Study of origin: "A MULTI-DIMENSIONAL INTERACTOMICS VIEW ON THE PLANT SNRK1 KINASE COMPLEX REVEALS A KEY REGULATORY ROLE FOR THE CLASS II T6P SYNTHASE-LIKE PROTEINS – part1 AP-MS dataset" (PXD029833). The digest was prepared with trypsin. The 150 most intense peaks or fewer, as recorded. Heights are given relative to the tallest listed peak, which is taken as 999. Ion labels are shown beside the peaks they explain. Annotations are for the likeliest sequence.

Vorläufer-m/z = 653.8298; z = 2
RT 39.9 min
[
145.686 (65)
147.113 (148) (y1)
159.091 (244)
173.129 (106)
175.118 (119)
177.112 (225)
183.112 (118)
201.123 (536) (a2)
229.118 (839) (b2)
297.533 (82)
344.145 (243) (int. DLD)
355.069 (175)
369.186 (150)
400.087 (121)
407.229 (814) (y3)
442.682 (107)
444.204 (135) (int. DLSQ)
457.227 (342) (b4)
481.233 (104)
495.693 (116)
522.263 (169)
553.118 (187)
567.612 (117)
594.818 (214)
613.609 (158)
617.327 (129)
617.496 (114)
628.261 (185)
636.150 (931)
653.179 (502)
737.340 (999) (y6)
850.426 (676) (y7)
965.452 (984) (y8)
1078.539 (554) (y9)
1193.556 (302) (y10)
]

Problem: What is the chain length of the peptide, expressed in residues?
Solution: Number of residues: 11.

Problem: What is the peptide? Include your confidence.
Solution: LDLDLSQDPYK - almost certain

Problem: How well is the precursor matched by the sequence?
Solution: The calculated value is m/z 653.8299, and the resulting error is -0.2 ppm.

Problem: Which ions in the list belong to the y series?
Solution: y1, y3, y6, y7, y8, y9 and y10.

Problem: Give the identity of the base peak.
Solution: The annotation at m/z 737.340 is y6, which stands for the last 6 residues (SQDPYK), charge 1+.